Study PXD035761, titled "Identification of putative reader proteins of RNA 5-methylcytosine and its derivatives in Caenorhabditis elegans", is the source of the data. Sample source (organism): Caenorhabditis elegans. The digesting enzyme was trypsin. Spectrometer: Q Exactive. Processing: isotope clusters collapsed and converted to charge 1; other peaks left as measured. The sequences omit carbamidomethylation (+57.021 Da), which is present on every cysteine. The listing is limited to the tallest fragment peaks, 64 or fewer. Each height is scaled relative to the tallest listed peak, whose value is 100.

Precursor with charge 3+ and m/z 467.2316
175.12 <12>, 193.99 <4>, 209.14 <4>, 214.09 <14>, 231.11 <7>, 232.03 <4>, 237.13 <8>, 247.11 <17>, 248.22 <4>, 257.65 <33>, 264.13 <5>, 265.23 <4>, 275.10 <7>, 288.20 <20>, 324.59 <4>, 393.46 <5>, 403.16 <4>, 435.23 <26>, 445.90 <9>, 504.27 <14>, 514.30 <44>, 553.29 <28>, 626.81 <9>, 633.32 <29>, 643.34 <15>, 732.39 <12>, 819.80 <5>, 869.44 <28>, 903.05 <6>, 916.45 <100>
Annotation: y1 +R (175.12), y4 +SIE (504.27), y5 +E (633.32), y6 +V (732.39), y7 +H (869.44), y7++ (435.23), y9++ +HV (553.29), y10++ +M[Oxidation] (626.81), b2-CH4SO (231.11), prec-CH4SO+++ (445.90)
ID: FM[Oxidation]HVHVESIER - 99%
Mass error: +1.1 ppm; Matched intensity: 36%; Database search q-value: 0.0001; Protein: Nuclear anchorage protein 1 (anc-1, Q9N4M4); Residues whose order the peaks leave open: H3-V4, S8-E10